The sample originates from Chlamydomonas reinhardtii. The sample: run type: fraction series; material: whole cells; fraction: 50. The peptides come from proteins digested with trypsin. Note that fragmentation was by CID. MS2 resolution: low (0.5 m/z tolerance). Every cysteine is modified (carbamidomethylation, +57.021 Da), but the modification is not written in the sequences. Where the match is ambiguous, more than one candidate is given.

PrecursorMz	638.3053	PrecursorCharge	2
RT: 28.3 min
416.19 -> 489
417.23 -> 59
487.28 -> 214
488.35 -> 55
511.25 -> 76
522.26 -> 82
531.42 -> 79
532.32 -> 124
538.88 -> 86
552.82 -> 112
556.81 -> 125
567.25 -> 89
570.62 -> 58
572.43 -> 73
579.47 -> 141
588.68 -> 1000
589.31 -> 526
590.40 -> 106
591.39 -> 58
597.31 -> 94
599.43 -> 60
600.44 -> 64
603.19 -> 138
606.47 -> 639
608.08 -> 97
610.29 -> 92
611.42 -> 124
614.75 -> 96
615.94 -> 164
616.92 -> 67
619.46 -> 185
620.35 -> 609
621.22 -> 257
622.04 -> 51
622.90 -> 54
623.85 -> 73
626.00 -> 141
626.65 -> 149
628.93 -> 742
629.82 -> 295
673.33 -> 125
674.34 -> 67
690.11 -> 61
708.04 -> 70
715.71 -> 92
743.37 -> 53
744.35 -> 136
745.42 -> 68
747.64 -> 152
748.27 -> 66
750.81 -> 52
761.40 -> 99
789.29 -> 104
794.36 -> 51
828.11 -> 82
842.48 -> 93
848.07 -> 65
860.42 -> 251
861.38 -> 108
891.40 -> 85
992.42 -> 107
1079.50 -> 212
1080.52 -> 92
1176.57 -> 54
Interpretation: VPSTM(ox)AWAPGDK, probability 0.99
Calculated mass: 1274.5965 Da
Mass error: -0.4 ppm
Share of listed intensity explained: 44%
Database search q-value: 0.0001
Measured neutral mass: 1274.596 Da
Marked peaks:
- y4, 416.19
- y4 iso1, 417.23
- y5, 487.28
- y5 iso1, 488.35
- b5, 532.32
- y11²⁺, 588.68
- b6, 603.19
- prec-H2O²⁺, 628.93
- y6, 673.33
- y6 iso1, 674.34
- y7, 744.35
- y7 iso1, 745.42
- a7, 761.40
- b7, 789.29
- b8-H2O, 842.48
- b8, 860.42
- b8 iso1, 861.38
- y8, 891.40
- y9, 992.42
- y10, 1079.50
- y10 iso1, 1080.52
- y11, 1176.57